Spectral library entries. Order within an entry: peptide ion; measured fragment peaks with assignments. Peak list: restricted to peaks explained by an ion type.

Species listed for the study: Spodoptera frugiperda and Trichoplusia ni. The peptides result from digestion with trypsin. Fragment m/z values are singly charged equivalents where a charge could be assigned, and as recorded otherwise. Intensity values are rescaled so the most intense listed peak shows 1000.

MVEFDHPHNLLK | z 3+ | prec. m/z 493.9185
120.081,94[imm. F] 129.103,219[y1-H2O] 130.086,135[y1-NH3] 147.113,197[y1]
203.121,1000[a2] 231.116,212[b2] 244.167,20[y4²⁺] 260.198,156[y2]
349.162,34[internal PHN] 360.157,23[b3] 400.164,29[internal FDH] 429.756,73[y7²⁺]
462.244,70[internal PHNL] 487.330,33[y4] 529.208,41[internal EFDH] 575.331,76[internal PHNLL]
624.381,89[y5] 625.313,186[y10²⁺] 721.437,577[y6] 858.490,31[y7]
1120.599,306[y9] 1231.616,436[y10-H2O] 1348.706,360[y11]
Probability: 0.99

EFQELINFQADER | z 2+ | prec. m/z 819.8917
120.080,128[imm. F] 249.122,173[a2] 258.109,100[internal QE] 277.119,121[b2]
304.161,221[y2] 371.194,149[internal QEL] 387.165,182[b3-H2O] 516.208,209[b4-H2O]
879.398,1000[y7] 992.483,972[y8] 1105.561,328[y9] 1149.574,124[b9]
1234.617,581[y10] 1362.666,138[y11]
Probability: 0.99

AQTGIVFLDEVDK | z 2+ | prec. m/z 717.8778
120.081,71[imm. F] 129.102,72[y1-H2O] 130.086,39[y1-NH3] 147.113,81[y1]
183.076,348[b2-NH3] 200.103,471[b2] 247.145,55[internal VF] 262.140,110[y2]
272.162,79[internal TGI] 284.123,83[b3-NH3] 301.150,89[b3] 343.200,54[y3-H2O]
361.210,90[y3] 490.250,74[y4] 605.279,182[y5] 865.429,807[y7]
964.496,1000[y8] 1077.582,174[y9] 1134.604,319[y10] 1235.650,509[y11]
Probability: 0.99